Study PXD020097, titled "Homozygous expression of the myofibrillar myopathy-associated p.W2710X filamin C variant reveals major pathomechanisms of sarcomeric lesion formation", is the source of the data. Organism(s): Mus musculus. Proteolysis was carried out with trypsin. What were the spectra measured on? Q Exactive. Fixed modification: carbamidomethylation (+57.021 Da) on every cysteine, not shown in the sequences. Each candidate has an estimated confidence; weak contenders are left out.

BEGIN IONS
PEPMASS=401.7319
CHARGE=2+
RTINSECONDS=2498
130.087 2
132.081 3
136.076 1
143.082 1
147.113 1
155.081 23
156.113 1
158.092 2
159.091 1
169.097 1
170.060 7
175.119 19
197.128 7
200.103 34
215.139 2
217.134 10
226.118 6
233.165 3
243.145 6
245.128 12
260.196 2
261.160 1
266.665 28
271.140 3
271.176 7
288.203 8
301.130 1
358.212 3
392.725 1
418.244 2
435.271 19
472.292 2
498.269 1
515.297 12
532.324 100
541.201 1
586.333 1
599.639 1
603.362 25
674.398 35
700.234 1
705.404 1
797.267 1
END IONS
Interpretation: GAAAPFLR
Confidence: 0.99
PTMs: none | Calculated mass: 801.4497 Da | Explained intensity: 83% | Backbone bonds with an ion: 6 of 7 | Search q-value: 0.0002 | Precursor neutral mass: 801.449 Da | Cleavage: one end was not made by the enzyme | Stretches of unproven order: G1-A2
Fragment matches:
175.119,y1
288.203,y2
435.271,y3
532.324,y4
266.665,y4^2+
603.362,y5
674.398,y6
200.103,b3
271.140,b4
158.092,y1-17
271.176,y2-17
418.244,y3-17
515.297,y4-17
586.333,y5-17
243.145,a4
392.725,prec-18^2+
143.082,int AA
169.097,int AP
217.134,int PF-28
233.165,int FL-28
245.128,int PF
261.160,int FL
358.212,int PFL